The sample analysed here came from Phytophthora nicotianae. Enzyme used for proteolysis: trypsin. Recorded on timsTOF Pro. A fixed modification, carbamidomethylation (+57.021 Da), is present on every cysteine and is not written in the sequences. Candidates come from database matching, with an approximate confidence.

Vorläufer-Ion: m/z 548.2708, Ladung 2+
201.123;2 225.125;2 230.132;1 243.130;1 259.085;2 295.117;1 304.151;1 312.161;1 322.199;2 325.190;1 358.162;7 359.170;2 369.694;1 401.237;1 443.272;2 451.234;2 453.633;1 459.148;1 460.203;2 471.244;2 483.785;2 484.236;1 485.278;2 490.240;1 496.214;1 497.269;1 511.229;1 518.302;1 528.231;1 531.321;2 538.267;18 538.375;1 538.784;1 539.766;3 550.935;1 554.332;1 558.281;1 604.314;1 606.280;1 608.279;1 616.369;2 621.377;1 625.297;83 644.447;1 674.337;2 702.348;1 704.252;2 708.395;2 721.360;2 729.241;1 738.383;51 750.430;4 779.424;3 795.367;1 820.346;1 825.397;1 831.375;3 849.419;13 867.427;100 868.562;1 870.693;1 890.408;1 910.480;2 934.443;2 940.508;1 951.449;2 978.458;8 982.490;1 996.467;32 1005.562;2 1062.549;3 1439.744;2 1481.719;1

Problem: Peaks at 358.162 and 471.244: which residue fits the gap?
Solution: A residue mass of 113.084, that of leucine or isoleucine (L/I), matches the observed gap of 113.082.

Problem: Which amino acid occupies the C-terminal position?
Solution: Arginine (R).

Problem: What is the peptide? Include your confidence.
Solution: VEELSSEFR
Assignment confidence: near certain
Other contenders: none

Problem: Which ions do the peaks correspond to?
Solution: 451.23 y3 | 538.27 y4 | 625.30 y5 | 738.38 y6 | 369.69 y6^2+ | 867.43 y7 | 996.47 y8 | 358.16 b3 | 471.24 b4 | 558.28 b5 | 608.28 y5-NH3 | 304.15 y5-H2O^2+ | 721.36 y6-NH3 | 849.42 y7-H2O | 978.46 y8-H2O | 201.12 a2 | 539.77 precursor-NH3^2+